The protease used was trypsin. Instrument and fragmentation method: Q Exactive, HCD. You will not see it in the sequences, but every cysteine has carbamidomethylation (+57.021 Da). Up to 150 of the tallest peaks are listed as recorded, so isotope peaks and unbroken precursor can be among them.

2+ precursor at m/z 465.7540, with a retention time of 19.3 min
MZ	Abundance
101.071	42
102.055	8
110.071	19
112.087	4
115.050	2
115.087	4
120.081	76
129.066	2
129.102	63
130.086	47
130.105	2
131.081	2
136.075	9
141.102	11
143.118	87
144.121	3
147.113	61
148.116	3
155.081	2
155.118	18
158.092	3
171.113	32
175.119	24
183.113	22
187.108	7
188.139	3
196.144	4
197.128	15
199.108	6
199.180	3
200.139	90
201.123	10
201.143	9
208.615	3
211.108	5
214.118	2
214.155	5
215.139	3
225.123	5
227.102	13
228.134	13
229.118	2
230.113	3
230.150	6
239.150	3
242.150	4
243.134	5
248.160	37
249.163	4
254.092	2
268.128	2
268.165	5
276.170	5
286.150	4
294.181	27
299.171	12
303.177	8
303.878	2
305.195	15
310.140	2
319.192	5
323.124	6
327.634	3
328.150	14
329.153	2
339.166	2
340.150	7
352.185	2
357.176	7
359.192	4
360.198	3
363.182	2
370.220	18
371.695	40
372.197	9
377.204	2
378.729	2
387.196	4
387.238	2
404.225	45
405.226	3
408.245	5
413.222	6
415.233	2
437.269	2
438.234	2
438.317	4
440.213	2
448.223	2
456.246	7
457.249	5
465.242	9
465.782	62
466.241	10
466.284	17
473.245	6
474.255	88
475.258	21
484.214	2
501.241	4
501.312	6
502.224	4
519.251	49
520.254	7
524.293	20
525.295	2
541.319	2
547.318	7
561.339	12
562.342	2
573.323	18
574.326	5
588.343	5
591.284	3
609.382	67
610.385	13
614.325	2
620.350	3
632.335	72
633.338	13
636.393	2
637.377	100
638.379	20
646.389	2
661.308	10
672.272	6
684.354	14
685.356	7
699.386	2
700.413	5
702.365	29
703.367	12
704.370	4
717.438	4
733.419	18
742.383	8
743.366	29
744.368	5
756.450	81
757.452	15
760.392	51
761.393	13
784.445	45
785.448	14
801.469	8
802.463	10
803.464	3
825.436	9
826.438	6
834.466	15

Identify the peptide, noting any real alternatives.
GLQLDTQR - 99%

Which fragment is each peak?
imm Q = 101.071; imm R-NH3 = 112.087; a2 = 143.118; a2 M+1 = 144.121; y1-NH3 = 158.092; b2 = 171.113; y1 = 175.119; y2-NH3 = 286.150; b3 = 299.171; y2 = 303.177; int. QLD = 357.176; y6-H2O++ = 371.695; y6-H2O++ M+1 = 372.197; y3-NH3 = 387.196; y3 = 404.225; y3 M+1 = 405.226; y4-H2O = 501.241; y4-NH3 = 502.224; y4 = 519.251; y4 M+1 = 520.254; y5-H2O = 614.325; y5 = 632.335; y5 M+1 = 633.338; y6-H2O = 742.383; y6-NH3 = 743.366; y6-NH3 M+1 = 744.368; y6 = 760.392; y6 M+1 = 761.393

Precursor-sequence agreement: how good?
Compared with the calculated m/z (465.7538), the error amounts to +0.4 ppm.

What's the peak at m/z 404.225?
m/z 404.225 corresponds to y3, i.e. the last 3 residues (TQR), charge 1+.

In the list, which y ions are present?
y1, y2, y3, y4, y5 and y6.

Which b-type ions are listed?
b2 and b3.